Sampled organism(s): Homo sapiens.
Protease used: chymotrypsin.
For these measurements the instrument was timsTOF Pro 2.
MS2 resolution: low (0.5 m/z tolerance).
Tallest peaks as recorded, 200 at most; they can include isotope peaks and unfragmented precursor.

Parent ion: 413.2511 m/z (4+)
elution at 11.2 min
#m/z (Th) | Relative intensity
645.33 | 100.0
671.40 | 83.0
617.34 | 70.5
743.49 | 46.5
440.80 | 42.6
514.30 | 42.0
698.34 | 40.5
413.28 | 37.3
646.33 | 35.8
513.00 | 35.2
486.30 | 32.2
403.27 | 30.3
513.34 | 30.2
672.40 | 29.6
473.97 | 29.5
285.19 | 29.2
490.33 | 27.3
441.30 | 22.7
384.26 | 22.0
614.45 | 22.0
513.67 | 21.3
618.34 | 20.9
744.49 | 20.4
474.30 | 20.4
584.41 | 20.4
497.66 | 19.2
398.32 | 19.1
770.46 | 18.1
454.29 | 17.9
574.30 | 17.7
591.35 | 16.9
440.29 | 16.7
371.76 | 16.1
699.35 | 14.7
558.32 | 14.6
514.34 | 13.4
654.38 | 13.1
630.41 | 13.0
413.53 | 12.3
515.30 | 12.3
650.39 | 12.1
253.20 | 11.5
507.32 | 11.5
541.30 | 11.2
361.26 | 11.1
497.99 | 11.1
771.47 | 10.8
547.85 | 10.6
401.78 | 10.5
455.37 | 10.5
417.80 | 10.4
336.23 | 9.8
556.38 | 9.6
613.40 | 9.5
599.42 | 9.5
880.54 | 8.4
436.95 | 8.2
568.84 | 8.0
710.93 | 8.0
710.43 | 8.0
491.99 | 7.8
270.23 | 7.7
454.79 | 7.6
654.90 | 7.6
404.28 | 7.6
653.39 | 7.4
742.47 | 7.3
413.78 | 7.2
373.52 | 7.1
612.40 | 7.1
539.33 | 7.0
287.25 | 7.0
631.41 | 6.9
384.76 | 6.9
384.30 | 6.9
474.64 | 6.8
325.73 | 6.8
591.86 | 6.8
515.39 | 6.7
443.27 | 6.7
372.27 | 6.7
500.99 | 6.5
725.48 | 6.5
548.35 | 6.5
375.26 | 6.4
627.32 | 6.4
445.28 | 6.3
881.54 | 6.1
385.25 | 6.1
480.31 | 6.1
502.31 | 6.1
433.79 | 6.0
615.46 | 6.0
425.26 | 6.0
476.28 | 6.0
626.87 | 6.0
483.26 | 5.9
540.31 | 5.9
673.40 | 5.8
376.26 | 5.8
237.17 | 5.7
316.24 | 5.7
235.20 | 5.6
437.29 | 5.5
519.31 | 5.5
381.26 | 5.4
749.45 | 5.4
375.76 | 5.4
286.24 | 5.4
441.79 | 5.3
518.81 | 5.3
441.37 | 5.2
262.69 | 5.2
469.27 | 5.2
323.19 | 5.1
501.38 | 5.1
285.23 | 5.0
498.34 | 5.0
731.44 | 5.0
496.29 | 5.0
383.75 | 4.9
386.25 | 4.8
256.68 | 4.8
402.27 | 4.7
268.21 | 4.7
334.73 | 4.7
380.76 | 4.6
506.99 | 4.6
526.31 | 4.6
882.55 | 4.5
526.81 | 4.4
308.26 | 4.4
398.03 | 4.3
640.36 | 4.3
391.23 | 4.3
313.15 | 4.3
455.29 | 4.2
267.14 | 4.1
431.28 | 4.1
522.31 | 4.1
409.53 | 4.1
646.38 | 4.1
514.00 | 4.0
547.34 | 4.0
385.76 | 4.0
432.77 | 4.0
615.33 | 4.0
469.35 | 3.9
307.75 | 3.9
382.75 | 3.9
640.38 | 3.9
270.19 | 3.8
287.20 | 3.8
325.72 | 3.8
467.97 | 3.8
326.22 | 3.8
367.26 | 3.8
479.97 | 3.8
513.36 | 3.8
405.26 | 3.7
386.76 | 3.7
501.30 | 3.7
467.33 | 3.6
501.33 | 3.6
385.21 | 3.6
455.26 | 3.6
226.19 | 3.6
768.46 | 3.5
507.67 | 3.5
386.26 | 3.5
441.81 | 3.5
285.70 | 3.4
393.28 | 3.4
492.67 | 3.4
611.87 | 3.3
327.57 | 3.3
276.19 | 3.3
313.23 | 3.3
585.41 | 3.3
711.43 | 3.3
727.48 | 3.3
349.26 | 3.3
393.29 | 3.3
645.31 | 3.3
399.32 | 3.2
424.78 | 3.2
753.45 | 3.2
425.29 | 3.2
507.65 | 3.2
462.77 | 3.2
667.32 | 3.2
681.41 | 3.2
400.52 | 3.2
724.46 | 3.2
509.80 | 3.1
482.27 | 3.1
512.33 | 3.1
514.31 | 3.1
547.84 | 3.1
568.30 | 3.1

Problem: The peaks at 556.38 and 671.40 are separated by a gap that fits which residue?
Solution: Gap of 115.02 observed, consistent with residue mass 115.03 for aspartate (D).

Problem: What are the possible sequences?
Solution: IRKASDVHEVRKVL
ID confidence: 99%

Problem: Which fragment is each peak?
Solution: b2-NH3 at 253.20, b6++ at 336.23, b3 at 398.32, b3 M+1 at 399.32, y7++ at 440.80, b8++ at 454.29, b4 at 469.35, y8++ at 490.33, y13+++ at 513.00, y9++ at 547.85, b5 at 556.38, y10++ at 591.35, y5 at 614.45, y5 M+1 at 615.33, b6-NH3 at 654.38, b6 at 671.40, b6 M+1 at 672.40, y6 at 743.49, y6 M+1 at 744.49, b7 at 770.46, b7 M+1 at 771.47, y7 at 880.54, y7 M+1 at 881.54

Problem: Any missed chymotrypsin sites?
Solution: It has none.